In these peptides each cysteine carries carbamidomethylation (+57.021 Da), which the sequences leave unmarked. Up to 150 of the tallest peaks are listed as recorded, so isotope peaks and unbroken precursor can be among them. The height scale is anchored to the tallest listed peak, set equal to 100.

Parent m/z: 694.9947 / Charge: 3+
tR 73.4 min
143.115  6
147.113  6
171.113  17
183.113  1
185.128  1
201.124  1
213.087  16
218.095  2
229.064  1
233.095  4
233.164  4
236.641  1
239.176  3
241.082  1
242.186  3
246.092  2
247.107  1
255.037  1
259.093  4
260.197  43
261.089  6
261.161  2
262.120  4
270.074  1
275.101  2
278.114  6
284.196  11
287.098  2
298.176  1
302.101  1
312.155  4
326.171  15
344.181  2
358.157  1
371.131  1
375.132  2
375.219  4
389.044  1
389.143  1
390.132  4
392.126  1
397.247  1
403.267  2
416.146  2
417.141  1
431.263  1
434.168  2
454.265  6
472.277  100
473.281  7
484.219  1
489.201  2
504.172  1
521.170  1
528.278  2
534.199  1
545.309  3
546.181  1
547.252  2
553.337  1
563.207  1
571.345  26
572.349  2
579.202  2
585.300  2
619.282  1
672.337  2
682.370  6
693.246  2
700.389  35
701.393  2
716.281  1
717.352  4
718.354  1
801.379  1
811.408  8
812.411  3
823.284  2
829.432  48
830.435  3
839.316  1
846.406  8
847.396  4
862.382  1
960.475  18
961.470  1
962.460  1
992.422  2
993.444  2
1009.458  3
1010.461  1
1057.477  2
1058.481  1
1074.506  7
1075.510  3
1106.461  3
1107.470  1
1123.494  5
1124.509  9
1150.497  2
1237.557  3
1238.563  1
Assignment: VALFNGDEYNMEEVPDLK, very strong, 99%
Mods: none
Formula: C92H139N21O32S
Theoretical neutral mass: 2081.9616 Da
Mass error: +0.3 ppm
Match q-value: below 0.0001
Taxon: Sordaria macrospora
Order taken from the database: V1-A2, G6-D7
Peak labels:
472.277  y4
829.432  y7
260.197  y2
700.389  y6
571.345  y5
960.475  y8
171.113  b2
213.087  int PD
326.171  int EVP
284.196  b3
811.408  y7-H2O
846.406  b8
1074.506  y9
473.281  y4 iso1
261.089  int ME
682.370  y6-H2O
147.113  y1
143.115  a2
278.114  int YN
454.265  y4-H2O
1123.494  b10
233.095  int ME-CO
390.132  int MEE
375.219  y3
233.164  int LF-CO
312.155  int VPD
259.093  int EE
262.120  int FN
717.352  b7
812.411  y7-H2O iso1
1009.458  b9
242.186  y2-H2O
1075.510  y9 iso1
1237.557  y10
1106.461  b10-NH3
830.435  y7 iso1
545.309  b5
701.393  y6 iso1
1057.477  y9-NH3
261.161  int LF
287.098  int NGD
403.267  a4
218.095  int NM-CO
572.349  y5 iso1
434.168  int FNGD
375.132  int NME
528.278  b5-NH3
585.300  b6-NH3
992.422  b9-NH3
489.201  int MEEV
246.092  int NM
553.337  y5-H2O
1010.461  b9 iso1
504.172  int NMEE
236.641  y4++
431.263  b4
619.282  y10++
185.128  int AL
241.082  int EE-H2O
1058.481  y9-NH3 iso1
961.470  y8 iso1
718.354  b7 iso1
1238.563  y10 iso1
1107.470  b10-NH3 iso1

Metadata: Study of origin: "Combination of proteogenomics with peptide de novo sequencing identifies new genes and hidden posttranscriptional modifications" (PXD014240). The material is from Sordaria macrospora. Sample details: strain: R19027 (wild type); genotype: wild type; genome: PRJNA391581; material: mycelium; time: 7 days; medium: BMM liquid medium; method: trypsin digestion, pH 8. Proteolytic enzyme: trypsin.